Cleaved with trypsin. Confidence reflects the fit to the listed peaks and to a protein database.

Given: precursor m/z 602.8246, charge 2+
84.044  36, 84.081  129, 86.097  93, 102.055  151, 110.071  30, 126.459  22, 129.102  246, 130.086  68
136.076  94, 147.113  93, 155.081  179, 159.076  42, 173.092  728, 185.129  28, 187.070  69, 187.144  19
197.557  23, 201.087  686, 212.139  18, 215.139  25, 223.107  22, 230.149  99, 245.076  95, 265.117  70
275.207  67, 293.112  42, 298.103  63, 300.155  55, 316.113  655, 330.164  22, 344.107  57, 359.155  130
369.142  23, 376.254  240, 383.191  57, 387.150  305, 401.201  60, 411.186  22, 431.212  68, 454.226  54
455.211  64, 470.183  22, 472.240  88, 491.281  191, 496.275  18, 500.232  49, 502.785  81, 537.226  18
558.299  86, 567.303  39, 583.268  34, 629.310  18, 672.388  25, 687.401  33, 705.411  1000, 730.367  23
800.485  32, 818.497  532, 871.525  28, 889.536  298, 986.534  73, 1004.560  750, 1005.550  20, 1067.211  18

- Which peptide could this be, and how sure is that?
  AEDALTLDTKK - 0.99

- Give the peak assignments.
  147.113 (y1 +K); 275.207 (y2 +K); 376.254 (y3 +T); 491.281 (y4 +D); 705.411 (y6 +TL); 818.497 (y7 +L); 889.536 (y8 +A); 1004.560 (y9 +D); 502.785 (y9^2+); 567.303 (y10^2+ +E); 201.087 (b2 +AE); 316.113 (b3 +D); 387.150 (b4 +A); 500.232 (b5 +L); 129.102 (y1-H2O); 130.086 (y1-NH3); 687.401 (y6-H2O); 800.485 (y7-H2O); 871.525 (y8-H2O); 558.299 (y10-H2O^2+); 298.103 (b3-H2O); 369.142 (b4-H2O); 583.268 (b6-H2O); 173.092 (a2); 359.155 (a4); 472.240 (a5); 159.076 (internal-DA-CO); 185.129 (internal-AL); 187.070 (internal-DA); 187.144 (internal-LT-CO); 212.139 (internal-TK-H2O); 215.139 (internal-LT); 230.149 (internal-TK); 245.076 (internal-ED); 300.155 (internal-DAL); 330.164 (internal-TLD); 401.201 (internal-DALT); 431.212 (internal-TLDT); 84.044 (immonium E-H2O); 84.081 (immonium K-NH3); 86.097 (immonium L/I); 102.055 (immonium E)